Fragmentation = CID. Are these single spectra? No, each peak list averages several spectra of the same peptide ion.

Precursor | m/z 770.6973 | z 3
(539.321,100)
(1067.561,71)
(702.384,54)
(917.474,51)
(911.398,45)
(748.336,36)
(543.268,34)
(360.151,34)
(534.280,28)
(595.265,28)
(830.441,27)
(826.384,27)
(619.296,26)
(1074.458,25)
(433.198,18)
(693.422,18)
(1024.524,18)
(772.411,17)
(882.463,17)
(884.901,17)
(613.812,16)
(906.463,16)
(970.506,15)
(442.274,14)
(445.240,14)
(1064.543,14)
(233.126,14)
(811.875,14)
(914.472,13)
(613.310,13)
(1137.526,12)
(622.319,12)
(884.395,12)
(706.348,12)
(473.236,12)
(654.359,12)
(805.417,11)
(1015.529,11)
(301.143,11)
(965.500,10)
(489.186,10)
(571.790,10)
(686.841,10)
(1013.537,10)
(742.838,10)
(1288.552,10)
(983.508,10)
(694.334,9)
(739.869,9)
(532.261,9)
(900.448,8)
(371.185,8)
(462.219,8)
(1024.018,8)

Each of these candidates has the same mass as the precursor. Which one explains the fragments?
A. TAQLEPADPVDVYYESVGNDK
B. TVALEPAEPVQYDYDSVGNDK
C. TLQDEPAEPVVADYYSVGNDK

Final answer: A, TAQLEPADPVDVYYESVGNDK. Matched b and y ions stand at 13 for A, 3 for B and 5 for C.

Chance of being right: 99%
Assigned peaks:
301.14 b3
371.19 internal QLE
433.20 y4
532.26 y5
543.27 b5
595.27 internal PADPVD
619.30 y6
742.84 y13++
748.34 y7
826.38 b8
884.40 y16++
884.90 y16++ 13C
911.40 y8
1074.46 y9
1137.53 b11
1288.55 y11